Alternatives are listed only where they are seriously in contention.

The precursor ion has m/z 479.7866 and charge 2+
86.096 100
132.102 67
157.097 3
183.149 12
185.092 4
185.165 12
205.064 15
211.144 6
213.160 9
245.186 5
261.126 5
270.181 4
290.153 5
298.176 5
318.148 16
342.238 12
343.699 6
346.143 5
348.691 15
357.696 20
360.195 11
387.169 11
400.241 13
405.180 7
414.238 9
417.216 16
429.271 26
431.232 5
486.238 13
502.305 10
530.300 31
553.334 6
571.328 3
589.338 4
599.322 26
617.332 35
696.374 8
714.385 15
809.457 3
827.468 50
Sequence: VIM(+15.99)GLSPIL
Assignment confidence: almost certain, 99%
Also possible: none
Mods: oxidation on M3 | Formula: C44H79N9O12S | Monoisotopic mass: 957.5569 Da | Share of listed intensity explained: 83% | Bond coverage: 7 of 8 | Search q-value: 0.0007 | Protein's organism: Homo sapiens | Observed mass: 957.559 Da
Peaks accounted for: 86.10 = Imm-L/I | 132.10 = y_1 | 827.47 = b_8 | 617.33 = b_6 | 530.30 = b_5 | 429.27 = y_4 | 599.32 = b_6-H2O | 417.22 = b_4 | 318.15 = int IM(+15.99)G | 205.06 = int M(+15.99)G | 714.39 = b_7 | 342.24 = y_3 | 183.15 = int PI-CO | 185.17 = a_2 | 360.20 = b_3 | 502.31 = a_5 | 213.16 = b_2 | 696.37 = b_7-H2O | 405.18 = int M(+15.99)GLS | 211.14 = int PI | 553.33 = b_6-CH4SO | 245.19 = y_2 | 298.18 = int LSP | 261.13 = int IM(+15.99) | 431.23 = int IM(+15.99)GL | 589.34 = a_6 | 185.09 = int SP | 809.46 = b_8-H2O | 157.10 = int SP-CO

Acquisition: The origin of the sample is Homo sapiens. Recorded for this sample: run type: fraction series; strain: SK-N-MC expressing HLA-A*02:01; material: cells; health: Ewing sarcoma; treatment: interferon gamma; dose: 100 IU/mL; time: 24 h; extract: HLA class I peptides (bb7.2 immunoprecipitation); fraction: 5. Enzyme: none (no digestion step). Instrument = Orbitrap Fusion; fragmentation = HCD.